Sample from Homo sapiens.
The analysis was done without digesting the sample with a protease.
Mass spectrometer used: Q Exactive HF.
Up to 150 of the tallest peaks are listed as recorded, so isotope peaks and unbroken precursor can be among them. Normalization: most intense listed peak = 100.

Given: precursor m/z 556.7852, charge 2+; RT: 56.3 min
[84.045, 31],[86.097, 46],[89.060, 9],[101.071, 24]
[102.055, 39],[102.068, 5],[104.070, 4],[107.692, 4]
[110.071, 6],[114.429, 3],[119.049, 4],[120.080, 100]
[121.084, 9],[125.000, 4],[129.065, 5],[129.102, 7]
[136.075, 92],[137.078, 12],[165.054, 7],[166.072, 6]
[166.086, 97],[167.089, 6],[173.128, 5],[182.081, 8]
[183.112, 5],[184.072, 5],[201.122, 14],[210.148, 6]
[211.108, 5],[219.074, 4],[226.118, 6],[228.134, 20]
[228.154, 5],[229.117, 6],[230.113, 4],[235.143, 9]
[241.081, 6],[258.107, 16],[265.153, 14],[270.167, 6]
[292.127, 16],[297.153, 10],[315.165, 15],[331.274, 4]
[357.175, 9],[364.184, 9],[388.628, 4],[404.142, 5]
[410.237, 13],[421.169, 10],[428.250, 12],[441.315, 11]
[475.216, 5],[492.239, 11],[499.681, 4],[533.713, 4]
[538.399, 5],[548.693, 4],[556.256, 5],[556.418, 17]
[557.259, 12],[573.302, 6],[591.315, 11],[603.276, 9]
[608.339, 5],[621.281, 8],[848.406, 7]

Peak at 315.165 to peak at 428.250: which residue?
The difference is 113.085, which corresponds to leucine or isoleucine (L/I), residue mass 113.084.

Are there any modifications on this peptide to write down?
No reportable modification.

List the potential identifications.
1. VQSLYQEVF (prob. 0.99)

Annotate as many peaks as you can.
84.045  imm(E-H2O)
86.097  imm(L/I)
101.071  imm(Q)
102.055  imm(E)
120.080  imm(F)
121.084  imm(F) isotope
136.075  imm(Y)
137.078  imm(Y) isotope
166.086  y1
167.089  y1 isotope
173.128  internal SL-CO
183.112  internal SL-H2O
201.122  internal SL
211.108  b2-NH3
228.134  b2
229.117  internal EV
230.113  internal QE-CO
258.107  internal QE
265.153  y2
292.127  internal YQ
297.153  b3-H2O
315.165  b3
357.175  internal QEV
364.184  internal SLY
410.237  b4-H2O
421.169  internal YQE
428.250  b4
573.302  b5-H2O
591.315  b5
848.406  b7

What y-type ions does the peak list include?
y1 and y2.

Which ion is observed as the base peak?
At m/z 120.080: imm(F), corresponding to the immonium ion of phenylalanine.

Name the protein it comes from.
Endoplasmic reticulum membrane sensor NFE2L1 (NFE2L1, Q14494), residues 714 to 722.

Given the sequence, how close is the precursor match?
Expected m/z 556.7848; deviation +0.8 ppm.